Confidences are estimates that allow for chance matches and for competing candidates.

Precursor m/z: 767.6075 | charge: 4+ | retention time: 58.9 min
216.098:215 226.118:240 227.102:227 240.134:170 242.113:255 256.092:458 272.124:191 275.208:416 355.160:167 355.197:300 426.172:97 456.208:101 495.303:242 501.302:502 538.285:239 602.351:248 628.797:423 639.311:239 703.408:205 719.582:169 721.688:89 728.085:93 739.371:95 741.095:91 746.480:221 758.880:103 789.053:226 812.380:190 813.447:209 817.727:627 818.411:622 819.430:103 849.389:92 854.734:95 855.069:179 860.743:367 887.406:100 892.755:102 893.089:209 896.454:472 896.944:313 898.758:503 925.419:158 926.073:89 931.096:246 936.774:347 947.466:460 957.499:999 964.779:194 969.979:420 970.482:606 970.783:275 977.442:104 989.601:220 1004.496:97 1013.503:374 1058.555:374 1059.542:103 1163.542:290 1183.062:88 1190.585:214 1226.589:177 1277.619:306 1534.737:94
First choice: ASTNNESSNHSFGSLGSLSDKESETPEKK
Match confidence: almost certain
Runners-up: none in contention
Modifications: none; Precursor mass error: -0.2 ppm; Explained intensity: 52%; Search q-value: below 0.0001; Protein match: Serine/threonine-protein kinase tousled-like 1 (Tlk1, Q8C0V0); Precursor neutral mass: 3066.401 Da
Peak labels:
216.098 215 TN internal
226.118 240 n/a
227.102 227 PE internal
240.134 170 n/a
242.113 255 b3-H2O
256.092 458 n/a
272.124 191 n/a
275.208 416 y2
355.160 167 n/a
355.197 300 PEK internal
426.172 97 SSNH internal
456.208 101 n/a
495.303 242 n/a
501.302 502 y4
538.285 239 y9^2+
602.351 248 y5
628.797 423 n/a
639.311 239 y11^2+
703.408 205 n/a
719.582 169 n/a
721.688 89 y20^3+
728.085 93 y27^4+
739.371 95 y13^2+
741.095 91 n/a
746.480 221 n/a
758.880 103 y14-H2O^2+
789.053 226 n/a
812.380 190 n/a
813.447 209 n/a
817.727 627 y23^3+
818.411 622 y7
819.430 103 n/a
849.389 92 n/a
854.734 95 n/a
855.069 179 n/a
860.743 367 y24^3+
887.406 100 n/a
892.755 102 n/a
893.089 209 n/a
896.454 472 y17^2+
896.944 313 n/a
898.758 503 y25^3+
925.419 158 n/a
926.073 89 n/a
931.096 246 n/a
936.774 347 y26^3+
947.466 460 y8
957.499 999 n/a
964.779 194 n/a
969.979 420 y18^2+
970.482 606 y18^2+ M+1
970.783 275 n/a
977.442 104 n/a
989.601 220 n/a
1004.496 97 y19-H2O^2+
1013.503 374 y19^2+
1058.555 374 n/a
1059.542 103 n/a
1163.542 290 n/a
1183.062 88 n/a
1190.585 214 y10
1226.589 177 n/a
1277.619 306 y11
1534.737 94 y14

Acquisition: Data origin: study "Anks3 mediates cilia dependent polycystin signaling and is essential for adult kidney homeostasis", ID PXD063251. Sample source (organism): Mus musculus. Cleaved with trypsin. These spectra were measured on Q Exactive Plus.